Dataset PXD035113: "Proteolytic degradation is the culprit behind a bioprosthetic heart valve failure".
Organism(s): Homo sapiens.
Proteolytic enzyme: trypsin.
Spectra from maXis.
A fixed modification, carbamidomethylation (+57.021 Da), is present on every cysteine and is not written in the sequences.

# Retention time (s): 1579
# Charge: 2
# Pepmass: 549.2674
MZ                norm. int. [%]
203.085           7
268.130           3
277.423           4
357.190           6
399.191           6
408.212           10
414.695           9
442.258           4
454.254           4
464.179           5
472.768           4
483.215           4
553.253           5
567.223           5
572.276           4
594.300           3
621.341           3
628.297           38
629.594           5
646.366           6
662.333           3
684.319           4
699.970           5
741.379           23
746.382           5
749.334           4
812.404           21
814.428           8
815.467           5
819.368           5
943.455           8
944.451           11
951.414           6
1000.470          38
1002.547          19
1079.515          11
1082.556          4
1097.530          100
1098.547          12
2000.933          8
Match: PGMAIGYSSSK 99%
Elemental formula: C47H76N12O16S | Backbone bonds with an ion: 7 of 10 | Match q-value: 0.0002 | Protein match: Spermidine synthase (SRM, P19623) | Position in protein: 138-148 | Measured neutral mass: 1096.520 Da
Fragment annotation: y4+ 408.212, y5-H2O+ 553.253, y6+ 628.297, y7+ 741.379, y8+ 812.404, y9+ 943.455, b10+ 951.414, y10+ 1000.470, precursor+ 1097.530